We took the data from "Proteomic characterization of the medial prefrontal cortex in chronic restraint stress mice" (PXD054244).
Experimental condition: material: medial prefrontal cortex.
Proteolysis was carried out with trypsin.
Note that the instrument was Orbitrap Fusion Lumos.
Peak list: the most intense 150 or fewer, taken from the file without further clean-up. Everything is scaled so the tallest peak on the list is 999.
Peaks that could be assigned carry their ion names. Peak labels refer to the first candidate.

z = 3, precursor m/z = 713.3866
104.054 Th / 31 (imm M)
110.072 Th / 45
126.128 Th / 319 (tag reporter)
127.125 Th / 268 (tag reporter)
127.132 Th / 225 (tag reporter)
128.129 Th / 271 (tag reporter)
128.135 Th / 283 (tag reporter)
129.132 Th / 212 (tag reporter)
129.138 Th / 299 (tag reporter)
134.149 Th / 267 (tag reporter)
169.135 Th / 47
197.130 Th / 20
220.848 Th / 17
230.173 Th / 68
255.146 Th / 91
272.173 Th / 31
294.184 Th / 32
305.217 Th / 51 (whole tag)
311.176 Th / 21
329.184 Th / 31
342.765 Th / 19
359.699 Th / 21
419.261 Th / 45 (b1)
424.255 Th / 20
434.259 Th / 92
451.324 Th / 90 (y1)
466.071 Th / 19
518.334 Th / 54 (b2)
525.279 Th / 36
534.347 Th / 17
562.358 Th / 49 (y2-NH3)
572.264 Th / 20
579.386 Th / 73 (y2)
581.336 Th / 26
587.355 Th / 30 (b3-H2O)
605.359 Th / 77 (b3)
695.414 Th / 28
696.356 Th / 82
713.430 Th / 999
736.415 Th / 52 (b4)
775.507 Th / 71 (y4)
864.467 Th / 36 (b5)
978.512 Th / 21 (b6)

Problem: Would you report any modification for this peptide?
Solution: Yes. Mods: a TMTpro tag on the N-terminus and a TMTpro tag on K14.

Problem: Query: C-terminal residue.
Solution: Lysine, K.

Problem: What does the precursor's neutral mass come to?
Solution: M = (m/z − 1.00728) × 3 = 2137.138 Da.

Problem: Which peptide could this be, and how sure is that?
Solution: [TMTpro]-NVSMQNAANEPVQK[TMTpro]
ID confidence: highly likely

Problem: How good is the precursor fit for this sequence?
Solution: Using the theoretical m/z of 713.3888, one obtains an error of -3.1 ppm.